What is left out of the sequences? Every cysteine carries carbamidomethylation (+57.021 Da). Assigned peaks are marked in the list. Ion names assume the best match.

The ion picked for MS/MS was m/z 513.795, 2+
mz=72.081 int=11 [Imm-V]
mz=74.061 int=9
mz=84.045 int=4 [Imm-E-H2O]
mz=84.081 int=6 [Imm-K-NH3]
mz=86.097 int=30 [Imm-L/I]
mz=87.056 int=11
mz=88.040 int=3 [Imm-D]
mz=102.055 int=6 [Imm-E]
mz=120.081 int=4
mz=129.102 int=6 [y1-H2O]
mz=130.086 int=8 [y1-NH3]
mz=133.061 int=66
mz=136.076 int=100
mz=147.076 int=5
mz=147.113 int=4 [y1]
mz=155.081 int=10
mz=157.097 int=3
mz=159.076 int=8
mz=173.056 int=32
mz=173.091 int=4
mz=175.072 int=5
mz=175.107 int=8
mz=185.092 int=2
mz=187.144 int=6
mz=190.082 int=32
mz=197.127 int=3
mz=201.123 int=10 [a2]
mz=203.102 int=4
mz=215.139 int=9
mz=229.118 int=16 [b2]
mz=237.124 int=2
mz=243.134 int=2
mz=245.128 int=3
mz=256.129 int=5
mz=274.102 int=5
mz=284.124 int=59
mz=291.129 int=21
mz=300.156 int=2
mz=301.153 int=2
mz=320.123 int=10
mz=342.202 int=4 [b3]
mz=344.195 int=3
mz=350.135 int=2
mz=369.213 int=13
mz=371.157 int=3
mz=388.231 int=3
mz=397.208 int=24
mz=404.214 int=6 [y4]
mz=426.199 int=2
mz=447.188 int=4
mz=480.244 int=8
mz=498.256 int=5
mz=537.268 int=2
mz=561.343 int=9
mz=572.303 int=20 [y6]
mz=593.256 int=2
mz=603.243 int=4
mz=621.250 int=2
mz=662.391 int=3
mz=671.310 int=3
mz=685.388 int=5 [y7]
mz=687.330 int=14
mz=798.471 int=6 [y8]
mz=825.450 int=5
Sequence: VEILPADAAK
Match confidence: 99%
Next best: none close
Chemical formula: C46H79N11O15 | Calculated mass: 1025.5757 Da | Intensity explained: 21% | Cleavages seen: 5 of 9 | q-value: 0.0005 | Species: Flavobacterium johnsoniae

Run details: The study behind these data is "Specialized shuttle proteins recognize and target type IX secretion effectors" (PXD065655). The specimen is from Flavobacterium johnsoniae. Sample conditions: strain: CJ1827 (streptomycin-resistant derivative of ATCC 17061); material: cell lysate; medium: Casitone Yeast Extract (CYE); extract: anti-GFP co-immunoprecipitation after DSSO cross-linking. The peptides come from proteins digested with trypsin. For these measurements the instrument was Q Exactive Plus. Charge deconvolution was applied to those fragments whose charge was readable.